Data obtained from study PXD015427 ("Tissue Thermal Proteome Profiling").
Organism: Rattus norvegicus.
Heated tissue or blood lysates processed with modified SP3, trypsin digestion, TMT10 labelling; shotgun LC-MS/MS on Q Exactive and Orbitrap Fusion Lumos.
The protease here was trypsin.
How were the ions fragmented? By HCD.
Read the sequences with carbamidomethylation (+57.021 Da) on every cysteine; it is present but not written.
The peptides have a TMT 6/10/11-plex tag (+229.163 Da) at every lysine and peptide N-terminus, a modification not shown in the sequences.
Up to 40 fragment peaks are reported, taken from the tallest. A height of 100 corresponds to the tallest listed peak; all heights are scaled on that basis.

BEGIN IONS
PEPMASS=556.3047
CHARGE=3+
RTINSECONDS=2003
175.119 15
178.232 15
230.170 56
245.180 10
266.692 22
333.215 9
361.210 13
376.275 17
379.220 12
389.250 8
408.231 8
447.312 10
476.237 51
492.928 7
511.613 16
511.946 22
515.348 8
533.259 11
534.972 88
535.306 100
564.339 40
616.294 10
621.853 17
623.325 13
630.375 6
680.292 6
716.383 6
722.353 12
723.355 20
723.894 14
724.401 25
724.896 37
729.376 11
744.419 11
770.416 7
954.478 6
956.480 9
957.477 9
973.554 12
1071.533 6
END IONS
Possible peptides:
#1 MN(deam)GM(ox)LLNDRK (confidence 0.99)
Formula: C64[13C]8H125N17[15N]2O21S2
Calculated monoisotopic mass: 1665.8948 Da
Share of listed intensity explained: 55%
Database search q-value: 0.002
Residues the ladder does not order: L5-D8
Annotated peaks: 230.170 [whole tag], 266.692 [y2++], 333.215 [a1], 361.210 [b1], 376.275 [y1], 476.237 [b2], 515.348 [y2-NH3], 533.259 [b3], 534.972 [parent-CH4SO+++], 535.306 [parent-CH4SO+++ isotope], 616.294 [b4-CH4SO], 630.375 [y3-NH3], 680.292 [b4], 729.376 [b5-CH4SO], 744.419 [y4-NH3], 1071.533 [b8-CH4SO]